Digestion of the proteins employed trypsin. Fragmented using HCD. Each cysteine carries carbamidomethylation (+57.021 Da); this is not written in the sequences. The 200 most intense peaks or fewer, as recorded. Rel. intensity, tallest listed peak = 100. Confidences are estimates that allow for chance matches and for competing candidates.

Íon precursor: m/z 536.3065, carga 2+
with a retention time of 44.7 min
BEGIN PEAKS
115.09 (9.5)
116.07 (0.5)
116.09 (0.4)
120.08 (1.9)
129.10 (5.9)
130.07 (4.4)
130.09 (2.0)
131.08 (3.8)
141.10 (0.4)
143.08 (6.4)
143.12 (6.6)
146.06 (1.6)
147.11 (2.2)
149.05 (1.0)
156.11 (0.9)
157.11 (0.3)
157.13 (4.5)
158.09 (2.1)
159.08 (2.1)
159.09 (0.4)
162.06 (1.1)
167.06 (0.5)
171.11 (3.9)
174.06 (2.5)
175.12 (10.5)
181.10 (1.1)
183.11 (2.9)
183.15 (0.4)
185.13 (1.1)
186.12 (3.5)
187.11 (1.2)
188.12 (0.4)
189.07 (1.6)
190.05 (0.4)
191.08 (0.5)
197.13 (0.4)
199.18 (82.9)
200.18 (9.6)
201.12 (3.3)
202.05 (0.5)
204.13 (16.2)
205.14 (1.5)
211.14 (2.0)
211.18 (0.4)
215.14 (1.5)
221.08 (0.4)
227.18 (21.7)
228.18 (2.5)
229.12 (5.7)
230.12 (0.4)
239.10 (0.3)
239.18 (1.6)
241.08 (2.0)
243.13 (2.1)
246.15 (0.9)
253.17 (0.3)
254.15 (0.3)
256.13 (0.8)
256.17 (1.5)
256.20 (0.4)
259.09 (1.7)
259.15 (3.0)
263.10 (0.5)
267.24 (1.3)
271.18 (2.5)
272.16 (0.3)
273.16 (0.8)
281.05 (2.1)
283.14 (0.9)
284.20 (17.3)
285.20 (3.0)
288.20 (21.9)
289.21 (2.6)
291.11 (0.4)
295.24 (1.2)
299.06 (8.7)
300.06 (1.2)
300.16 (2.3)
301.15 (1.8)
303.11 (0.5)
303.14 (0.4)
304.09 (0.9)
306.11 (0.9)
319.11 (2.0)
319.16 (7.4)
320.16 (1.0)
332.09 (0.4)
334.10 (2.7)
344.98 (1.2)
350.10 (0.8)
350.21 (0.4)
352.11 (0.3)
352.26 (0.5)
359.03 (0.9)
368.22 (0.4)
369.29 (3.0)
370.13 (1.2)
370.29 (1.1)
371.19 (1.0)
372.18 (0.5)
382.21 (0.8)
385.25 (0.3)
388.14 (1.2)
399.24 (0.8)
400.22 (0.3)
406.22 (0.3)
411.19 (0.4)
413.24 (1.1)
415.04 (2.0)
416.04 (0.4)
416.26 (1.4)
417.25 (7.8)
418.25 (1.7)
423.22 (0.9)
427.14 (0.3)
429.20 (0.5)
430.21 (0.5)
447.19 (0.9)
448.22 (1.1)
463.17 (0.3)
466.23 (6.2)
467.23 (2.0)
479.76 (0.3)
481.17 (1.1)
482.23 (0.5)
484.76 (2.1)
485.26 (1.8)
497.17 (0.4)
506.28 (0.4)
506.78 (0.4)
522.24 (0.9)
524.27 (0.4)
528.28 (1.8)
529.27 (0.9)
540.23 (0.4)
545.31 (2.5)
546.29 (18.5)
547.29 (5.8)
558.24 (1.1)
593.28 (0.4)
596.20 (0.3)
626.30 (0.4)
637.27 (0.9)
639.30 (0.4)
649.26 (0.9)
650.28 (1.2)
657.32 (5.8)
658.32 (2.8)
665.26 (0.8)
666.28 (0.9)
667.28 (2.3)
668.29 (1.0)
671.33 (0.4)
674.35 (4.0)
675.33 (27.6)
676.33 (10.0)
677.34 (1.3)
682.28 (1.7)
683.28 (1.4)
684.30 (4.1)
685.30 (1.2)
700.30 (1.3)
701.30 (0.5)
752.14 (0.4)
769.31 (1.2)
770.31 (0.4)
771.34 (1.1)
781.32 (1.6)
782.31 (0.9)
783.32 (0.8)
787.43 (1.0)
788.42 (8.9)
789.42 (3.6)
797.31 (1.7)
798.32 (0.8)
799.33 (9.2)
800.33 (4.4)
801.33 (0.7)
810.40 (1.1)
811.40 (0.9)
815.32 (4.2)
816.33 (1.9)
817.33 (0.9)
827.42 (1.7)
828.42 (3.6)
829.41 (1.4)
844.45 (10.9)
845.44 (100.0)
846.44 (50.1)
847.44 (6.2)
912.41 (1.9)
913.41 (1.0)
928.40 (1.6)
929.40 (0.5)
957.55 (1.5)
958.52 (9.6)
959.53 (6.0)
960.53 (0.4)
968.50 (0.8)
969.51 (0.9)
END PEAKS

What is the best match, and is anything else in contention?
1. LLGLEEQ(+0.98)LR - 0.99

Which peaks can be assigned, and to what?
int. LG-CO = 143.12, y1-H2O = 157.11, y1-NH3 = 158.09, int. LG = 171.11, y1 = 175.12, a2 = 199.18, a2 M+1 = 200.18, int. LE-CO = 215.14, b2 = 227.18, b2 M+1 = 228.18, int. EE-H2O = 241.08, int. LE = 243.13, a3 = 256.20, int. EE = 259.09, y2-NH3 = 271.18, b3 = 284.20, b3 M+1 = 285.20, y2 = 288.20, y2 M+1 = 289.21, int. GLE = 300.16, int. EEQ(+0.98)-H2O = 370.13, int. LEE = 372.18, int. EEQ(+0.98) = 388.14, y3-H2O = 399.24, y3-NH3 = 400.22, int. LGLE = 413.24, y3 = 417.25, y3 M+1 = 418.25, y7^2 = 423.22, int. GLEE = 429.20, y8^2 = 479.76, y4-H2O = 528.28, y4 = 546.29, y4 M+1 = 547.29, y5-H2O = 657.32, y5 = 675.33, y5 M+1 = 676.33, y5 M+2 = 677.34, y6 = 788.42, y6 M+1 = 789.42, y7-H2O = 827.42, y7-NH3 = 828.42, y7 = 845.44, y7 M+1 = 846.44, y7 M+2 = 847.44, y8 = 958.52, y8 M+1 = 959.53, y8 M+2 = 960.53

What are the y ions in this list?
y1, y2, y3, y4, y5, y6, y7 and y8.